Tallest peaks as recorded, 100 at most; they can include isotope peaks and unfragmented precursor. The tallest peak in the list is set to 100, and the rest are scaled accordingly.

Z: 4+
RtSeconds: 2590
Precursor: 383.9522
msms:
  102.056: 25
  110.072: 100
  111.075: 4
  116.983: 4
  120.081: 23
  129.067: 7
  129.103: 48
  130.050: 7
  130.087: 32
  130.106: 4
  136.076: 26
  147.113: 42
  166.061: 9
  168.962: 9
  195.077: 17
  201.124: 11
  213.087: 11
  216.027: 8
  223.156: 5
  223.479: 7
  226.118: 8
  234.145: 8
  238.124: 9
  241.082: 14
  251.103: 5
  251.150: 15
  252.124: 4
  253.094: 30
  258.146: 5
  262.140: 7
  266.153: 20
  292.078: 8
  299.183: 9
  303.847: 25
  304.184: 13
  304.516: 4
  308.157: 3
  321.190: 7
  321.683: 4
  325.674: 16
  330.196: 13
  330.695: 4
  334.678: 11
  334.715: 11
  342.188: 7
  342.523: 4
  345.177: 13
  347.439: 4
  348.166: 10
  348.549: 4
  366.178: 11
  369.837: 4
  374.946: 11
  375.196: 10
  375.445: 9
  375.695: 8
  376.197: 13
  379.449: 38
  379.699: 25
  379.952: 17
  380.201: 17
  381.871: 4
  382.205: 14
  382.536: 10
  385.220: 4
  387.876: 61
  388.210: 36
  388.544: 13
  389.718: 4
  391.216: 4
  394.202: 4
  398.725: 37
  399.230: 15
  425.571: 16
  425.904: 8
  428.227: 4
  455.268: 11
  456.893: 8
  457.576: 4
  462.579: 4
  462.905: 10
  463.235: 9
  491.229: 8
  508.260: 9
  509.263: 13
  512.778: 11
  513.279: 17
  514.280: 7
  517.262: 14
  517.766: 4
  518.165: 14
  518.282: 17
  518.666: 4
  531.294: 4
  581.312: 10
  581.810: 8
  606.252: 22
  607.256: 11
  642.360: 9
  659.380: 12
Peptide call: EEIHDLHQRIDK (confidence 99%)
PTMs: none
Calculated monoisotopic mass: 1531.7743 Da
Matched intensity: 64%
Bonds covered: 8 of 11
From protein: Epoxide hydrolase 1 (EPHX1, P07099)
Organism: Homo sapiens
Neutral mass: 1531.780 Da
Stretches of unproven order: Q8-I10
Ion assignments:
* 102.056 = a1+
* 110.072 = immonium H
* 111.075 = immonium H M+1
* 129.103 = y1-H2O+
* 130.087 = y1-NH3+
* 130.106 = y1-H2O+ M+1
* 147.113 = y1+
* 223.156 = internal IH-CO
* 241.082 = b2-H2O+
* 251.150 = internal IH
* 253.094 = internal HD
* 262.140 = y2+
* 266.153 = y6+++
* 303.847 = y7+++
* 304.184 = y7+++ M+1
* 304.516 = y7+++ M+2
* 321.190 = y5-H2O++
* 321.683 = y5-NH3++
* 330.196 = y5++
* 330.695 = y5++ M+1
* 342.188 = y8+++
* 342.523 = y8+++ M+1
* 366.178 = internal IHD
* 379.449 = p-H2O++++
* 379.699 = p-NH3++++
* 379.952 = p-NH3++++ M+1
* 380.201 = p-NH3++++ M+2
* 385.220 = internal RID
* 387.876 = y9+++
* 388.210 = y9+++ M+1
* 388.544 = y9+++ M+2
* 389.718 = y6-H2O++
* 398.725 = y6++
* 399.230 = y6++ M+1
* 425.571 = y10+++
* 425.904 = y10+++ M+1
* 455.268 = y7++
* 491.229 = b4-H2O+
* 512.778 = y8++
* 513.279 = internal QRID
* 514.280 = internal QRID M+1
* 581.312 = y9++
* 581.810 = y9++ M+1
* 606.252 = b5-H2O+
* 607.256 = b5-H2O+ M+1
* 642.360 = y5-NH3+
* 659.380 = y5+

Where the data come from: The sample derives from Homo sapiens. Conditions of this sample: method: Q Exactive, LC-MS/MS. Fragmentation: HCD.